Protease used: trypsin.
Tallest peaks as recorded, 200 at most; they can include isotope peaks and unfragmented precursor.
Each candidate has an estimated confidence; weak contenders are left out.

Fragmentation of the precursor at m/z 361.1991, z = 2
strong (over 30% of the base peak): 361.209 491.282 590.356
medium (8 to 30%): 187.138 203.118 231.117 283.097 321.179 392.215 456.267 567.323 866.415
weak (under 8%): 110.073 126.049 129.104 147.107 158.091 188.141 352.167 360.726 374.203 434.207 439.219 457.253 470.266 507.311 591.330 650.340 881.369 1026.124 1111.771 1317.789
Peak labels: 321.179 -> y_3 +SSK, 392.215 -> y_4 +A, 491.282 -> y_5 +V, 590.356 -> y_6 +V, 231.117 -> b_2 +MV, 129.104 -> y_1-H2O, 374.203 -> y_4-H2O, 203.118 -> a_2
Rank 1: MVVASSK [0.99]
Modifications: none
Monoisotopic mass: 720.3840 Da
Backbone bonds with an ion: 4 of 6
Order taken from the database: S5-K7